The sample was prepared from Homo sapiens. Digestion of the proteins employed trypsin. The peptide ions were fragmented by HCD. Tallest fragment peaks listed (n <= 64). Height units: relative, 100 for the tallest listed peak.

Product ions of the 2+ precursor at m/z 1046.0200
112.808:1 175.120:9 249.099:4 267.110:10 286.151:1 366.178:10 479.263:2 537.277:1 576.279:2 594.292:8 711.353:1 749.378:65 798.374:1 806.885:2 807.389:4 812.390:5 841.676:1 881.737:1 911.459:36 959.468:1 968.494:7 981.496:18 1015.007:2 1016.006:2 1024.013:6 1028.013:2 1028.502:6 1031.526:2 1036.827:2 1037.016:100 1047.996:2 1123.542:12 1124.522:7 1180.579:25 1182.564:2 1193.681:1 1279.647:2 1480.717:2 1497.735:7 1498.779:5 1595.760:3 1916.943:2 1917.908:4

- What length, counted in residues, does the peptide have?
  The peptide is 18 residues long.

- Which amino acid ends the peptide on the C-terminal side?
  Arginine, symbol R.

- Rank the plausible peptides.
  1. EHVIDAFRPDVTSSSFQR	secure, 99%

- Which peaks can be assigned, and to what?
  175.12 (y1); 249.10 (b2-H2O); 267.11 (b2); 286.15 (y2-NH3); 366.18 (b3); 479.26 (b4); 537.28 (y4); 576.28 (b5-H2O); 594.29 (b5); 749.38 (y13(2+)); 798.37 (y14-NH3(2+)); 806.89 (y14(2+)); 812.39 (b7); 911.46 (y8); 968.49 (b8); 981.50 (y17(2+)); 1037.02 (precursor-H2O(2+)); 1123.54 (y10); 1180.58 (b10); 1279.65 (b11); 1480.72 (y13-NH3); 1497.74 (y13); 1595.76 (y14-NH3)

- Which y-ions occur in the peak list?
  y1, y4, y8, y10, y13, y14 and y17.

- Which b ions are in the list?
  b2, b3, b4, b5, b7, b8, b10 and b11.

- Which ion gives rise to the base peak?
  The peak at m/z 1037.016 comes from precursor-H2O(2+), that is, the whole peptide after loss of water.

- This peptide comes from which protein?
  TNF receptor-associated factor 2 (TRAF2, Q12933), residues 441 to 458.